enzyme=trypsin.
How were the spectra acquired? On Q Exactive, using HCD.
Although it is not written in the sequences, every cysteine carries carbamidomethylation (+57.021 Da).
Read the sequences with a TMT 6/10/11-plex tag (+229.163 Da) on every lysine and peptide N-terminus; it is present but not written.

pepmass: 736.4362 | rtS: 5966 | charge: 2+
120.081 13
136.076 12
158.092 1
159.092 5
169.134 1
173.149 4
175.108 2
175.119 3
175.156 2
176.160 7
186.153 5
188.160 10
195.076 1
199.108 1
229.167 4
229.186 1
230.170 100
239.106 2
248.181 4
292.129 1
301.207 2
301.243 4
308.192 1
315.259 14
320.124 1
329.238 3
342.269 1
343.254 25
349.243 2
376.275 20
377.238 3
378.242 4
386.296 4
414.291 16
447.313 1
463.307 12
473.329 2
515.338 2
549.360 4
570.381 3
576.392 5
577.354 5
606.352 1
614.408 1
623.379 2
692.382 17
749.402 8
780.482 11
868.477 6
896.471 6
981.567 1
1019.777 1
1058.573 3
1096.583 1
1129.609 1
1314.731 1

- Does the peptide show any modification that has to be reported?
  No, none.

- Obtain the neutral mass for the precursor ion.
  Result 1470.858 Da; calc: (m/z − 1.00728) × 2.

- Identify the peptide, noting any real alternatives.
  LAYDGFLSK
Assignment confidence: 0.90
Competing matches: -

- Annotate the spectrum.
  230.170 intact tag, 343.254 b1, 376.275 y1, 692.382 b4, 414.291 b2, 315.259 a1, 120.081 immonium F, 463.307 y2, 136.076 immonium Y, 780.482 y5, 749.402 b5, 896.471 b6, 868.477 a6, 577.354 b3, 576.392 y3, 386.296 a2, 549.360 a3, 1058.573 y7, 1129.609 y8, 320.124 int. DGF, 1096.583 b8

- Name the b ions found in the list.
  b1, b2, b3, b4, b5, b6 and b8.

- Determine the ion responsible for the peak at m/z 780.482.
  mz=780.482; ion=y5; description=the last 5 residues (GFLSK), charge 1+

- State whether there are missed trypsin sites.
  No.

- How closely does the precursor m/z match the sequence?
  Taking 736.4317 as the calculated m/z, the error equals +6.1 ppm.